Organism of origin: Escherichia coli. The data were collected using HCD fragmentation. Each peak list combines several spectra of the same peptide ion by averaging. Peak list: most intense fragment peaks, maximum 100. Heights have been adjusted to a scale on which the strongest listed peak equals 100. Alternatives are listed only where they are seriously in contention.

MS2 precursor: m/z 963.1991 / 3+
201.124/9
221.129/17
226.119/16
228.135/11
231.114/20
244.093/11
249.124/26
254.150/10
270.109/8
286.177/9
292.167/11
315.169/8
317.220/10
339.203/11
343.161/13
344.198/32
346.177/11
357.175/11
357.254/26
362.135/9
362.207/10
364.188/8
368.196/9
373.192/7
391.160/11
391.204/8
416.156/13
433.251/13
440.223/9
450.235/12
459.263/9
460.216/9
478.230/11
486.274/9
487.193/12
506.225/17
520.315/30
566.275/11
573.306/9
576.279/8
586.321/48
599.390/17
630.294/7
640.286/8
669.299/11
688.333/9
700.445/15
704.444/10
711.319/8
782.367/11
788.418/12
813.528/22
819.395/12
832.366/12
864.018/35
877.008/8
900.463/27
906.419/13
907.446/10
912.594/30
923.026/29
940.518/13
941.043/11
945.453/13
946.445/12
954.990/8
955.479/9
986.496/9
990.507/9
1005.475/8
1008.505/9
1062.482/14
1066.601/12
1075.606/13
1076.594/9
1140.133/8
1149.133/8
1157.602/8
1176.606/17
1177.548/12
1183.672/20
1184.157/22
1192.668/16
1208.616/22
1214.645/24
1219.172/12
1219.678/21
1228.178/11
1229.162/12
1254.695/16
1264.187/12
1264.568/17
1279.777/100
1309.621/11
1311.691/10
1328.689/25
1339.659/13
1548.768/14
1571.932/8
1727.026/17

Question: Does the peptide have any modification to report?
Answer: Yes (oxidation on H11).

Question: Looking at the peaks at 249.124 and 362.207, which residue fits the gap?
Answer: A difference of 113.083 is observed; it matches leucine or isoleucine (L/I), residue mass 113.084.

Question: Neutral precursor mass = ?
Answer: 2886.575 Da. Working: subtract the proton mass 1.00728 from the m/z, then multiply by 3.

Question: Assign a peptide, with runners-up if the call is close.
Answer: FTIAASFGNVH(ox)GVYKPGNVVLTPTILR
Certainty: 99%

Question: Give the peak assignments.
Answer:
- y5, 599.390
- y6 +T, 700.445
- y7 +L, 813.528
- y8 +V, 912.594
- y12, 1279.777
- y13++ +K, 704.444
- y16 +GVY, 1727.026
- y16++, 864.018
- y17++ +H(ox), 940.518
- y20++ +GNV, 1075.606
- y21++ +F, 1149.133
- y22++ +S, 1192.668
- y23++ +A, 1228.178
- b2 +FT, 249.124
- b3 +I, 362.207
- b4 +A, 433.251
- b10, 1008.505
- y20-H2O++, 1066.601
- y21-H2O++, 1140.133
- y22-H2O++, 1183.672
- y22-NH3++, 1184.157
- y23-H2O++, 1219.172
- y23-NH3++, 1219.678
- y24-H2O++, 1254.695
- y25-NH3++, 1311.691
- b2-H2O, 231.114
- b3-H2O, 344.198
- b5-H2O, 486.274
- b6-H2O, 573.306
- b10-H2O, 990.507
- a2, 221.129
- int(TIA), 286.177
- int(PGNV), 368.196